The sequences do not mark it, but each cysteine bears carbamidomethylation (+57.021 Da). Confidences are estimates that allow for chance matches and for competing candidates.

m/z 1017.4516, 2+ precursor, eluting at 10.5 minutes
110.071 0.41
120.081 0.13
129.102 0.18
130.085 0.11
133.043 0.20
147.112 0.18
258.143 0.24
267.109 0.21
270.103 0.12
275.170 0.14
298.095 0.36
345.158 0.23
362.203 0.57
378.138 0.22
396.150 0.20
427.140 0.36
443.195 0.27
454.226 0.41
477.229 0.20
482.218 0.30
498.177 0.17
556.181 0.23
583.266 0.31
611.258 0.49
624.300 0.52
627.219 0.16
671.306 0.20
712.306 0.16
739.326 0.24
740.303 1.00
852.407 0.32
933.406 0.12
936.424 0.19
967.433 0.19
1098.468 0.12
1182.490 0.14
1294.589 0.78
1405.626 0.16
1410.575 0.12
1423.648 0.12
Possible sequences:
  IACHEEPVMDLDFDSQK [high]
Modifications: only the fixed ones | Mass error: +0.8 ppm | Intensity explained: 93% | Bonds covered: 13 of 16
What each peak is: 110.071 imm(H) | 120.081 imm(F) | 129.102 y1-H2O | 130.085 y1-NH3 | 133.043 imm(C(cam)) | 147.112 y1 | 258.143 y2-NH3 | 267.109 int(HE) | 270.103 int(CH-CO) | 275.170 y2 | 298.095 int(CH) | 345.158 b3 | 362.203 y3 | 378.138 int(HEE-H2O) | 396.150 int(HEE) | 427.140 int(CHE) | 443.195 int(PVMD) | 477.229 y4 | 482.218 b4 | 498.177 int(ACHE) | 556.181 int(CHEE) | 583.266 a5 | 611.258 b5 | 624.300 y5 | 671.306 int(PVMDLD) | 712.306 a6 | 739.326 y6 | 740.303 b6 | 852.407 y7 | 936.424 b8 | 967.433 y8 | 1098.468 y9 | 1182.490 b10 | 1294.589 y11 | 1405.626 y12-H2O | 1423.648 y12

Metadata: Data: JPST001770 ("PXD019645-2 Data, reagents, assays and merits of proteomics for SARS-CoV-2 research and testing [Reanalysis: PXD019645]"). Enzymatic digestion was performed using trypsin. Source instrument: Orbitrap Fusion Lumos.